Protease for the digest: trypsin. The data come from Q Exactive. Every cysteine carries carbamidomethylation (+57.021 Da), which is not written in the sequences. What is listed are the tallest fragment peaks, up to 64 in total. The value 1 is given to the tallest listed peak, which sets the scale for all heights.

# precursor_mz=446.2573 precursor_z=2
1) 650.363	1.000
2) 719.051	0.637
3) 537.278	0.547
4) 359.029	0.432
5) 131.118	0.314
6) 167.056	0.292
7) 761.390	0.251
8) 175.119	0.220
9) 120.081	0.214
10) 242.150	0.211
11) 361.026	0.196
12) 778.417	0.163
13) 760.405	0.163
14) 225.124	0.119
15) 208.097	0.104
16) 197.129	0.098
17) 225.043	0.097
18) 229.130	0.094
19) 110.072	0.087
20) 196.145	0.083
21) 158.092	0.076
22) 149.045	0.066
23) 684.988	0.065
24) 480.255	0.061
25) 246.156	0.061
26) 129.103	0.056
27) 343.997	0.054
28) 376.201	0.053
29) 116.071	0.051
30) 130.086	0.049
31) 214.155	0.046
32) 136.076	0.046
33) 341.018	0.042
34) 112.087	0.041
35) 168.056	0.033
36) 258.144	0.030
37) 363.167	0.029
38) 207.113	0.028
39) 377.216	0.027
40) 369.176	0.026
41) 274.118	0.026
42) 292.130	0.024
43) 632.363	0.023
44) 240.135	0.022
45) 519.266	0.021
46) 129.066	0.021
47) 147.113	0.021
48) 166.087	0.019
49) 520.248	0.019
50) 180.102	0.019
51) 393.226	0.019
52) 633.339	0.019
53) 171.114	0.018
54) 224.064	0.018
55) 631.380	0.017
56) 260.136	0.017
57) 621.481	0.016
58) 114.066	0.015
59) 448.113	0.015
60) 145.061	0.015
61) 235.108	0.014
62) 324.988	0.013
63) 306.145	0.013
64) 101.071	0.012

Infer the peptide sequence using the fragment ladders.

For precursor m/z 446.2573 and charge 2+: neutral mass 890.500 Da.

y ladder (C-terminus first), start = water + proton (19.018):
y1 175.119: +156.101 = R
y2 246.156: +71.037 = A
y3 393.226: +147.070 = F
y4 480.255: +87.029 = S
y5 537.278: +57.023 = G
y6 650.363: +113.085 = L/I
y7 778.417: +128.054 = Q
Last y ion to whole peptide (MH+): 113.09 = L/I

matched_peptide = IQLGSFAR; calculated_mass = 890.497 Da. The steps do not tell L from I, so the letters chosen there are not shown by the ladders.

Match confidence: very strong, 99%
Marked peaks:
| m/z | ion |
|---|---|
| 101.071 | Imm-Q |
| 112.087 | Imm-R-NH3 |
| 120.081 | Imm-F |
| 145.061 | int GS |
| 158.092 | y1-NH3 |
| 171.114 | int LG |
| 175.119 | y1 |
| 207.113 | int SF-CO |
| 214.155 | a2 |
| 225.124 | b2-NH3 |
| 229.130 | y2-NH3 |
| 235.108 | int SF |
| 240.135 | int LGS-H2O |
| 242.150 | b2 |
| 246.156 | y2 |
| 258.144 | int LGS |
| 260.136 | y5-H2O^2 |
| 274.118 | int GSF-H2O |
| 292.130 | int GSF |
| 306.145 | int SFA |
| 363.167 | int GSFA |
| 376.201 | y3-NH3 |
| 393.226 | y3 |
| 480.255 | y4 |
| 519.266 | y5-H2O |
| 520.248 | y5-NH3 |
| 537.278 | y5 |
| 633.339 | y6-NH3 |
| 650.363 | y6 |
| 760.405 | y7-H2O |
| 761.390 | y7-NH3 |
| 778.417 | y7 |